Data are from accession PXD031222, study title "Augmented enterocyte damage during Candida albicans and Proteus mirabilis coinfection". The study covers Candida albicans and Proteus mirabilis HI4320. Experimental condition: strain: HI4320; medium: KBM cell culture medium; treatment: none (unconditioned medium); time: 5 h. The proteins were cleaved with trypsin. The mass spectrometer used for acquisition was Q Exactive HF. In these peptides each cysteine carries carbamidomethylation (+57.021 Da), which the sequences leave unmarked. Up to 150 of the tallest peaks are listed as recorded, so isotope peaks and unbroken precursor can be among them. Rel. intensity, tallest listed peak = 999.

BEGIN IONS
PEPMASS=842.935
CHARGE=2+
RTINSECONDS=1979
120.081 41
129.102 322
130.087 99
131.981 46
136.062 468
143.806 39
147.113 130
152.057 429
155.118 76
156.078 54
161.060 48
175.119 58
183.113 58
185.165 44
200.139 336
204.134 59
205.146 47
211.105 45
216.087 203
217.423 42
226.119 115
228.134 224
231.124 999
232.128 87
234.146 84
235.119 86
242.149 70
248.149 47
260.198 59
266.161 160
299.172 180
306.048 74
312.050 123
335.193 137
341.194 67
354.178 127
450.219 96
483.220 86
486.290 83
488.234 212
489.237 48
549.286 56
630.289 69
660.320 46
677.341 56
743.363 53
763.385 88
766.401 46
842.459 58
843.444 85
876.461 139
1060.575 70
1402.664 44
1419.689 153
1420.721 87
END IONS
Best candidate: KHPQQEFLQVDTSK (prob. 0.99)
Modified residues: none
Chemical formula: C74H117N21O24
Calculated mass: 1683.8580 Da
Intensity explained: 19%
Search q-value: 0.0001
Protein match: ATP-dependent Clp protease ATP-binding subunit ClpX (clpX, B4EU54)
Protein positions: 229-242
Measured neutral mass: 1683.855 Da
Fragment annotation:
ion	m/z
y1	147.113
y2	234.146
y3	335.193
y4	450.219
y5	549.286
y6	677.341
b2	266.161
y1-H2O	129.102
y1-NH3	130.087
y6-NH3	660.320
b2-H2O	248.149
Imm-F	120.081